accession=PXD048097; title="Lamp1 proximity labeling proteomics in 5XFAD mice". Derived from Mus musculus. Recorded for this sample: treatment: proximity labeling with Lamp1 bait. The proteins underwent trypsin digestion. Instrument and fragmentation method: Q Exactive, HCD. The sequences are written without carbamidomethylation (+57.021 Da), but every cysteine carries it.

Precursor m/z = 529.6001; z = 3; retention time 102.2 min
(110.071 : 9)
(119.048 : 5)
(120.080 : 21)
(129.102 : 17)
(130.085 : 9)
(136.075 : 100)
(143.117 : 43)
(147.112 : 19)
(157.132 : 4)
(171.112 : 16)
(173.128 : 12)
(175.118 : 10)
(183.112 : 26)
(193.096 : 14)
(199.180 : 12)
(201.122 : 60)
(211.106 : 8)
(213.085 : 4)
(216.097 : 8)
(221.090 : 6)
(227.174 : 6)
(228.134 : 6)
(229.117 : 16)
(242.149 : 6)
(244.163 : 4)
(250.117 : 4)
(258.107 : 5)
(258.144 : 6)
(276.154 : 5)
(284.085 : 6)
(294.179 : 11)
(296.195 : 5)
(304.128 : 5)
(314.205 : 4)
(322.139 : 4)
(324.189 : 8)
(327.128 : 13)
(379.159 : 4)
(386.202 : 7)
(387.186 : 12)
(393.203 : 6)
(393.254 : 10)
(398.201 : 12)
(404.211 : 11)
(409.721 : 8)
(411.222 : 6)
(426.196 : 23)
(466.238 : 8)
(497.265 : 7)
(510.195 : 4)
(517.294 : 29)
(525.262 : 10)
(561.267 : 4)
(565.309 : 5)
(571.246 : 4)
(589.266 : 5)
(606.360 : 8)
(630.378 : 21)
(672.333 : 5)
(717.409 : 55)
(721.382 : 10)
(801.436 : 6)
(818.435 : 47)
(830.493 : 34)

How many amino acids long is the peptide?
Residue count: 14.

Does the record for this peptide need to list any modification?
Modifications to report: none.

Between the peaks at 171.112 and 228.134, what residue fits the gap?
The gap is 57.022, which matches glycine (G), residue mass 57.021.

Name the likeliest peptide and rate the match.
AVGYTNYPDNVVFK
Est. probability: 99%
Other candidates: none

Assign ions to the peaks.
F immonium = 120.08, y1-H2O = 129.10, y1-NH3 = 130.09, Y immonium = 136.08, a2 = 143.12, y1 = 147.11, b2 = 171.11, b3 = 228.13, y2 = 294.18, int(GYT-H2O) = 304.13, int(GYT) = 322.14, int(PDN) = 327.13, int(YTN) = 379.16, y7++ = 409.72, int(PDNV) = 426.20, int(PDNVV) = 525.26, y5 = 606.36, int(PDNVVF) = 672.33, y6 = 721.38, y7 = 818.44

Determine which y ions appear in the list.
y1, y2, y5, y6 and y7.

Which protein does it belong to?
Pyruvate carboxylase, mitochondrial (Pc, Q05920), residues 648 to 661; it is shared, with other genes numbering 1.

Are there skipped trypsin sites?
No missed cleavages.